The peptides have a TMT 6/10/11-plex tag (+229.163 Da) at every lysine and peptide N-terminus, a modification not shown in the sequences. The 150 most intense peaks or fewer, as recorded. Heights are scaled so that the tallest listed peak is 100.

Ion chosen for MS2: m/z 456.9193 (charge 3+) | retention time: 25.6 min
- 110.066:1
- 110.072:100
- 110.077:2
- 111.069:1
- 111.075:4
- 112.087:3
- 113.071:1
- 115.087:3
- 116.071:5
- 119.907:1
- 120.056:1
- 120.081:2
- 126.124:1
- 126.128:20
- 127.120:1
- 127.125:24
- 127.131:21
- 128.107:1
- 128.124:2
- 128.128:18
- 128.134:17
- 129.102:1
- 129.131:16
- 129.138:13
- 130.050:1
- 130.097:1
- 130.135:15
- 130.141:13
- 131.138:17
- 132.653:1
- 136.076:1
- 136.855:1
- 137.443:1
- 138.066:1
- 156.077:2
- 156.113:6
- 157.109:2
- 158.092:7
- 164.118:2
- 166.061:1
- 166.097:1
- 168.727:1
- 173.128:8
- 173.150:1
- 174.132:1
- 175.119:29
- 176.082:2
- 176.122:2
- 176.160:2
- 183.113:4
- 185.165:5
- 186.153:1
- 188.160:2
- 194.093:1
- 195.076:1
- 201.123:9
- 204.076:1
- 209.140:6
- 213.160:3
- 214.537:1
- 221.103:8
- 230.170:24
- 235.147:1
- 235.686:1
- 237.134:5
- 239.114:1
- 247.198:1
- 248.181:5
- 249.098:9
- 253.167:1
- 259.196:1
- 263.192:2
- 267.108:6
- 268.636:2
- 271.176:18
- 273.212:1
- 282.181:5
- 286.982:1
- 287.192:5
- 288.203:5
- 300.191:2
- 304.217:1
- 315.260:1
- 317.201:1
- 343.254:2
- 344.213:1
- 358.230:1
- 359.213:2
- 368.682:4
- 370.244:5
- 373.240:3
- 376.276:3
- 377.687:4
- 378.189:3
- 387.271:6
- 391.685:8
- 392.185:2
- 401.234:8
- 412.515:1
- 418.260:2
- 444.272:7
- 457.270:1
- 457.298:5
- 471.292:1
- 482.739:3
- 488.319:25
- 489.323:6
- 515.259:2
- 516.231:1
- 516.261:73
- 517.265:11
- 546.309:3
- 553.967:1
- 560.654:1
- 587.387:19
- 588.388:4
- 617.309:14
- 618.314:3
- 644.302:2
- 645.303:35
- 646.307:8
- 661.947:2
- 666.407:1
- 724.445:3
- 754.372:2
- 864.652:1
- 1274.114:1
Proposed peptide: GNDEHVTVIR
Certainty: 99%
Next best: nothing close
Modifications: only the fixed ones | Molecular formula: C55[13C]4H98N17[15N]O19 | Monoisotopic mass: 1367.7360 Da | Intensity explained: 84% | Backbone bonds with an ion: 9 of 9 | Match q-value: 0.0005 | Neutral mass: 1367.736 Da | Order not fixed by the main ion series: none
Fragment annotation: 175.119 (y1+ +R), 288.203 (y2+ +I), 387.271 (y3+ +V), 488.319 (y4+ +T), 587.387 (y5+ +V), 724.445 (y6+ +H), 287.192 (b1+ +G), 401.234 (b2+ +N), 516.261 (b3+ +D), 645.303 (b4+ +E), 391.685 (b5++ +H), 157.109 (y1-H2O+), 158.092 (y1-NH3+), 271.176 (y2-NH3+), 370.244 (y3-NH3+), 471.292 (y4-NH3+), 482.739 (b7-H2O++), 259.196 (a1+), 373.240 (a2+), 617.309 (a4+), 173.128 (internal VT-CO), 183.113 (internal VT-H2O), 185.165 (internal VI-CO), 201.123 (internal VT), 209.140 (internal HV-CO), 213.160 (internal VI), 237.134 (internal HV), 239.114 (internal EH-CO), 249.098 (internal EH-H2O), 267.108 (internal EH), 282.181 (internal VTV-H2O), 300.191 (internal VTV), 110.072 (imm. H), 112.087 (imm. R-NH3), 230.170 (intact tag), 126.124 (tag reporter), 126.128 (tag reporter), 127.120 (tag reporter), 127.125 (tag reporter), 127.131 (tag reporter), 128.124 (tag reporter), 128.128 (tag reporter), 128.134 (tag reporter), 129.131 (tag reporter), 129.138 (tag reporter), 130.135 (tag reporter), 130.141 (tag reporter), 131.138 (tag reporter), 111.075 (imm. H M+1), 174.132 (internal VT-CO M+1), 176.122 (y1+ M+1), 392.185 (b5++ M+1), 489.323 (y4+ M+1), 517.265 (b3+ M+1), 588.388 (y5+ M+1), 618.314 (a4+ M+1), 646.307 (b4+ M+1)

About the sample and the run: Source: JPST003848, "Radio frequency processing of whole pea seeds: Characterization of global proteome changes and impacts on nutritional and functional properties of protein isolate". Taxon: Lathyrus oleraceus subsp. oleraceus. Experimental condition: material: seed protein isolate. The digesting enzyme was trypsin. The peptide ions were fragmented by HCD; the mass spectrometer was Q Exactive.